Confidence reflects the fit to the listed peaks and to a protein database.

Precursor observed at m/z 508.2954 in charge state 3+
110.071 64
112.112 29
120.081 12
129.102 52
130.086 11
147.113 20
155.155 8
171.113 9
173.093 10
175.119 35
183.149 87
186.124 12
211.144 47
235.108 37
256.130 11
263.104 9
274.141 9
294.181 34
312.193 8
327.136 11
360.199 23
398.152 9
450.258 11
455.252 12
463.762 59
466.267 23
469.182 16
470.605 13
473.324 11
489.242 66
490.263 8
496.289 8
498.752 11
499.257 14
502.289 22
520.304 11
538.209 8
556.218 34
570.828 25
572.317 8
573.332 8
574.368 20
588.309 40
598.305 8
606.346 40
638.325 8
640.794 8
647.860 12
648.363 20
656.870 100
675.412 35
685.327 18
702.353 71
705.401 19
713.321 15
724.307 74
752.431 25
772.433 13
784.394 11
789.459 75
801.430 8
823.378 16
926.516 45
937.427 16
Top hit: [Delta:H(2)C(2)]-LATATIHNTTAVKR
Match probability: 45%
Fragment matches:
110.071 64 Imm-H
112.112 29 a1
120.081 12 unknown
129.102 52 unknown
130.086 11 unknown
147.113 20 unknown
155.155 8 unknown
171.113 9 internal-AV
173.093 10 internal-AT
175.119 35 y1
183.149 87 a2
186.124 12 unknown
211.144 47 b2
235.108 37 unknown
256.130 11 internal-TAT-H2O
263.104 9 unknown
274.141 9 internal-TAT
294.181 34 b3-H2O
312.193 8 b3
327.136 11 unknown
360.199 23 unknown
398.152 9 unknown
450.258 11 unknown
455.252 12 y8-NH3++
463.762 59 y8++
466.267 23 b5-H2O
469.182 16 unknown
470.605 13 unknown
473.324 11 y4
489.242 66 unknown
490.263 8 unknown
496.289 8 unknown
498.752 11 unknown
499.257 14 unknown
502.289 22 p-H2O+++
520.304 11 y9++
538.209 8 unknown
556.218 34 unknown
570.828 25 y10++
572.317 8 unknown
573.332 8 unknown
574.368 20 y5
588.309 40 unknown
598.305 8 unknown
606.346 40 y11++
638.325 8 unknown
640.794 8 unknown
647.860 12 y12-H2O++
648.363 20 y12-NH3++
656.870 100 y12++
675.412 35 y6
685.327 18 unknown
702.353 71 unknown
705.401 19 unknown
713.321 15 unknown
724.307 74 unknown
752.431 25 unknown
772.433 13 y7-NH3
784.394 11 unknown
789.459 75 y7
801.430 8 unknown
823.378 16 unknown
926.516 45 y8
937.427 16 unknown

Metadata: Biological source: Akkermansia muciniphila ATCC BAA-835. Sample details: strain: MucT (ATCC BAA-835); material: cells; medium: basal medium; treatment: vehicle control; time: 12 h. Proteins were subjected to digestion with trypsin. Precursors were fragmented using HCD; instrument: Orbitrap Exploris 480.